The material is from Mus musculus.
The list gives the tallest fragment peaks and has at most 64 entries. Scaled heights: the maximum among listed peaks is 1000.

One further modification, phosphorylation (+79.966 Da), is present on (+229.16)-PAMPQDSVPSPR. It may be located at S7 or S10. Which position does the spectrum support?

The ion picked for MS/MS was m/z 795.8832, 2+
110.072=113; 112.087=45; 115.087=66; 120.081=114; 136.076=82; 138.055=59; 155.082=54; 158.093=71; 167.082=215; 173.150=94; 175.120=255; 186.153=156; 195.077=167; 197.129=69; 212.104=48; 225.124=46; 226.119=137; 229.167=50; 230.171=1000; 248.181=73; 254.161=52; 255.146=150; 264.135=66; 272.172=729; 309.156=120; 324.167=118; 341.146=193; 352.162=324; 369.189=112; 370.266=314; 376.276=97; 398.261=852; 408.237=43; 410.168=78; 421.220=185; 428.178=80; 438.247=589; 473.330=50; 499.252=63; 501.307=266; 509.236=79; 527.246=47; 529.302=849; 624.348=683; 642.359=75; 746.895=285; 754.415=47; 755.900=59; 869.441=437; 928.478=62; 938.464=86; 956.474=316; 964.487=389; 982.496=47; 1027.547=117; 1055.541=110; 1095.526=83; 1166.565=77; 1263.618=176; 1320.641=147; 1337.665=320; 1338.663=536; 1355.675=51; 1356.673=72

S10 fits b7 at 956.474 and b8 at 1055.541; the alternative, S7, fails to. The residue carrying it is S10: (+229.16)-PAMPQDSVPS(+79.97)PR.

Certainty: secure
What each peak is: 230.171 [tag ion] | 398.261 [b2] | 529.302 [b3] | 272.172 [y2] | 624.348 [y6-98] | 438.247 [y4-98] | 869.441 [b6] | 964.487 [y9-98] | 956.474 [b7] | 370.266 [a2] | 746.895 [precursor-98^2] | 501.307 [a3] | 175.120 [y1] | 341.146 [internal PQD] | 255.146 [y2-17] | 226.119 [internal PQ] | 1027.547 [a8] | 1055.541 [b8] | 938.464 [b7-18] | 1095.526 [y10-98] | 428.178 [internal PQDS] | 1166.565 [y11-98] | 158.093 [y1-17] | 197.129 [internal VP] | 928.478 [a7] | 254.161 [y2-18] | 527.246 [internal PQDSV] | 754.415 [b5] | 112.087 [immonium R-17]